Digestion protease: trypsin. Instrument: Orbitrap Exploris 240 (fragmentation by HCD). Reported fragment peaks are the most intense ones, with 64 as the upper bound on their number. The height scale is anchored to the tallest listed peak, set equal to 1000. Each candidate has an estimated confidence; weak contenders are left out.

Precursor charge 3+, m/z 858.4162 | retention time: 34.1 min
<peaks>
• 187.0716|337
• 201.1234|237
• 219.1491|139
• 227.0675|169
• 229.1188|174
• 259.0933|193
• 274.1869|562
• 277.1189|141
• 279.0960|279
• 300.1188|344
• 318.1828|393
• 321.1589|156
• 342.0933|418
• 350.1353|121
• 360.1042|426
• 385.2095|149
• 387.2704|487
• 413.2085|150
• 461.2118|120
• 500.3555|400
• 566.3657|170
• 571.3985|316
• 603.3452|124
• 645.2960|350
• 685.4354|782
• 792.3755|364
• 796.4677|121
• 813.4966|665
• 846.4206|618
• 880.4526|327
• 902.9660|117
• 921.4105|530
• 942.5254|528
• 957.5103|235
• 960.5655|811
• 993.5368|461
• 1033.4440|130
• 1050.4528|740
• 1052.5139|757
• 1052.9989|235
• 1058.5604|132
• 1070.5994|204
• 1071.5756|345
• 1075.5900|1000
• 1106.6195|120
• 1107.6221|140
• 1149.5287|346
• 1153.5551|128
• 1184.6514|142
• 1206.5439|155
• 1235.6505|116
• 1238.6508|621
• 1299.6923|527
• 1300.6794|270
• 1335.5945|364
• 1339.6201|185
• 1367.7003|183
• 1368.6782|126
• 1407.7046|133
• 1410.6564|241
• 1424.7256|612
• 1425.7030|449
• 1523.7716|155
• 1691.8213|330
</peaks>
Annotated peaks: 274.1869 is y2 +VR, 387.2704 is y3 +I, 500.3555 is y4 +L, 571.3985 is y5 +A, 685.4354 is y6 +N, 813.4966 is y7 +Q, 960.5655 is y8 +F, 1075.5900 is y9 +D, 1238.6508 is y10 +Y, 1367.7003 is y11 +E, 1424.7256 is y12 +G, 1523.7716 is y13 +V, 645.2960 is b5, 792.3755 is b6 +F, 921.4105 is b7 +E, 461.2118 is b7^2+, 1050.4528 is b8 +E, 1149.5287 is b9 +V, 1206.5439 is b10 +G, 1335.5945 is b11 +E, 796.4677 is y7-NH3, 1058.5604 is y9-NH3, 1407.7046 is y12-NH3, 1033.4440 is b8-NH3, 187.0716 is int. GE, 201.1234 is int. DL-CO, 229.1188 is int. DL, 259.0933 is int. EE, 277.1189 is int. FE, 279.0960 is int. YD, 350.1353 is int. GEY
Best candidate: KNC[Propionamide]DLFEEVGEYDFQNALIVR
ID confidence: 99%
Modified residues: propionamide on C3 | Formula: C114H173N29O37S | Calculated monoisotopic mass: 2572.2268 Da | Mass error: -0.0 ppm | Matched intensity: 56% | Backbone bonds with an ion: 15 of 20 | Precursor neutral mass: 2572.227 Da | Order taken from the database: K1-L5, V20-R21
Looks chimeric with: EDDLPSDLPALAADFAEDKEIC[Propionamide]K, 3+, precursor 859.40. Ions: 321.1589 is y2, 360.1042 is b3, 1153.5551 is y9, 1339.6201 is y11, 1410.6564 is y12, 1691.8213 is y15